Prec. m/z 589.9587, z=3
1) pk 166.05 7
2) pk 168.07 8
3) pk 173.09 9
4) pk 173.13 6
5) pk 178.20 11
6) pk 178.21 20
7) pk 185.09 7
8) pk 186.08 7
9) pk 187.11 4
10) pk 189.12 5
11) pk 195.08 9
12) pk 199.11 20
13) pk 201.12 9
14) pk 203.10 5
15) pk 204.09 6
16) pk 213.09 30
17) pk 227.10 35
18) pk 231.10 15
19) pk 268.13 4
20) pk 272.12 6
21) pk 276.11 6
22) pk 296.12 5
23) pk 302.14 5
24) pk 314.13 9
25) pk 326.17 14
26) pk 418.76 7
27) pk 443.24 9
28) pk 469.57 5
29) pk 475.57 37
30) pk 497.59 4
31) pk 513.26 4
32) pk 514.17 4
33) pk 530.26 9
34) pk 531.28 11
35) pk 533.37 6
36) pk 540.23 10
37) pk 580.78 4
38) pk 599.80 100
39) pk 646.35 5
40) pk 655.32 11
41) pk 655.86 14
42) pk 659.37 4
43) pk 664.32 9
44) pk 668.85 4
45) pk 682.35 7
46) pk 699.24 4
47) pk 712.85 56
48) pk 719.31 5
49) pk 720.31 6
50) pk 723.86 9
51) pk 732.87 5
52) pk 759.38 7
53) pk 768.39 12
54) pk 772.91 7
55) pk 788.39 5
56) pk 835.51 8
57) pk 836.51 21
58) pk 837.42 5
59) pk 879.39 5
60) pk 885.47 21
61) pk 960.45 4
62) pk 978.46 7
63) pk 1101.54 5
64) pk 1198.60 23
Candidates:
1. ETLPEPSEPEKPKASE	99%
Modified residues: none; Error: -1.8 ppm; Share of listed intensity explained: 59%; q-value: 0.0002; Protein match: Uncharacterized protein (LOC112281545, A9TQB2); Residues: 181-196; Neutral mass: 1766.854 Da
Fragment annotation:
1) pk 166.05 7 [unassigned]
2) pk 168.07 8 [unassigned]
3) pk 173.09 9 [unassigned]
4) pk 173.13 6 [unassigned]
5) pk 178.20 11 [unassigned]
6) pk 178.21 20 [unassigned]
7) pk 185.09 7 [PS internal]
8) pk 186.08 7 [unassigned]
9) pk 187.11 4 [unassigned]
10) pk 189.12 5 [unassigned]
11) pk 195.08 9 [unassigned]
12) pk 199.11 20 [PE-CO internal]
13) pk 201.12 9 [unassigned]
14) pk 203.10 5 [a2]
15) pk 204.09 6 [unassigned]
16) pk 213.09 30 [b2-H2O]
17) pk 227.10 35 [PE internal]
18) pk 231.10 15 [b2]
19) pk 268.13 4 [unassigned]
20) pk 272.12 6 [unassigned]
21) pk 276.11 6 [unassigned]
22) pk 296.12 5 [EPS-H2O internal]
23) pk 302.14 5 [unassigned]
24) pk 314.13 9 [EPS internal]
25) pk 326.17 14 [b3-H2O]
26) pk 418.76 7 [unassigned]
27) pk 443.24 9 [y8++]
28) pk 469.57 5 [unassigned]
29) pk 475.57 37 [y13+++]
30) pk 497.59 4 [unassigned]
31) pk 513.26 4 [y5-H2O]
32) pk 514.17 4 [unassigned]
33) pk 530.26 9 [unassigned]
34) pk 531.28 11 [y5]
35) pk 533.37 6 [unassigned]
36) pk 540.23 10 [PEPSE internal]
37) pk 580.78 4 [unassigned]
38) pk 599.80 100 [y11++]
39) pk 646.35 5 [unassigned]
40) pk 655.32 11 [y12-H2O++]
41) pk 655.86 14 [unassigned]
42) pk 659.37 4 [y6]
43) pk 664.32 9 [y12++]
44) pk 668.85 4 [unassigned]
45) pk 682.35 7 [unassigned]
46) pk 699.24 4 [unassigned]
47) pk 712.85 56 [y13++]
48) pk 719.31 5 [unassigned]
49) pk 720.31 6 [unassigned]
50) pk 723.86 9 [unassigned]
51) pk 732.87 5 [unassigned]
52) pk 759.38 7 [unassigned]
53) pk 768.39 12 [unassigned]
54) pk 772.91 7 [unassigned]
55) pk 788.39 5 [unassigned]
56) pk 835.51 8 [unassigned]
57) pk 836.51 21 [unassigned]
58) pk 837.42 5 [unassigned]
59) pk 879.39 5 [unassigned]
60) pk 885.47 21 [y8]
61) pk 960.45 4 [unassigned]
62) pk 978.46 7 [unassigned]
63) pk 1101.54 5 [y10]
64) pk 1198.60 23 [y11]

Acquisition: Organism of origin: Physcomitrium patens. Recorded for this sample: material: gametophore; extract: endogenous peptides. There was no protease digestion in this experiment. MS2 spectra: HCD, acquired on Q Exactive HF.